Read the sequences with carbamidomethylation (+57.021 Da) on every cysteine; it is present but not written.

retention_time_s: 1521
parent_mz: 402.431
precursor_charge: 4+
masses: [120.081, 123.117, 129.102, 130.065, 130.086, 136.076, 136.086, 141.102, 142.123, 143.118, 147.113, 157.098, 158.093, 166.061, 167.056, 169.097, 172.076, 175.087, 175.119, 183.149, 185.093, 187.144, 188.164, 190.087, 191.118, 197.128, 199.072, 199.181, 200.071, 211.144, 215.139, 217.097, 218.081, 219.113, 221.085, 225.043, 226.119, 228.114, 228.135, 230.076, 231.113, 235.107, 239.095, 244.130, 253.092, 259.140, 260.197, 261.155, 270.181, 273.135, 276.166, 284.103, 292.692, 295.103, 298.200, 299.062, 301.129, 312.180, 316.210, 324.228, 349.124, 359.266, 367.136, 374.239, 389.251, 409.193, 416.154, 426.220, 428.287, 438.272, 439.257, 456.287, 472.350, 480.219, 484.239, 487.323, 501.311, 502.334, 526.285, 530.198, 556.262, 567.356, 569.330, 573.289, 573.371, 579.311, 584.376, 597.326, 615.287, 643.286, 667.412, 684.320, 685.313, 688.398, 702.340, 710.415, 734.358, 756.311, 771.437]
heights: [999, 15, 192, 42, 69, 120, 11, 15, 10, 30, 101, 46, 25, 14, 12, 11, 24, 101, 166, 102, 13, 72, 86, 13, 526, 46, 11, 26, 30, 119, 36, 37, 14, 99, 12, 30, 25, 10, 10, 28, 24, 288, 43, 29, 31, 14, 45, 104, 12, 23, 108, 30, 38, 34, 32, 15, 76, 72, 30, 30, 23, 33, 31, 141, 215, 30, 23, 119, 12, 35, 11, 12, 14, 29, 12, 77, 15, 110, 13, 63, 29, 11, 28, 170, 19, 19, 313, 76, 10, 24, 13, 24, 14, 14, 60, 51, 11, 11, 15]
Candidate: DFYHDNLEFNHR
Conf.: very likely
Modifications: none
Molecular formula: C72H95N21O22
Calculated monoisotopic mass: 1605.6961 Da
Bonds covered: 5 of 11
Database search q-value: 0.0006
Residues whose order the peaks leave open: D1-L7
Annotated peaks: 175.119 -> y1 | 312.180 -> y2 | 426.220 -> y3 | 573.289 -> y4 | 702.340 -> y5 | 158.093 -> y1-NH3 | 409.193 -> y3-NH3 | 556.262 -> y4-NH3 | 684.320 -> y5-H2O | 685.313 -> y5-NH3 | 235.107 -> a2 | 367.136 -> int HDN | 416.154 -> int YHD | 480.219 -> int HDNL | 530.198 -> int YHDN | 120.081 -> imm F | 136.076 -> imm Y

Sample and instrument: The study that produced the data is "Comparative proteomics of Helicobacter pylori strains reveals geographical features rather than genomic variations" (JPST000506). The sample: organism: Helicobacter pylori. Proteolysis: trypsin.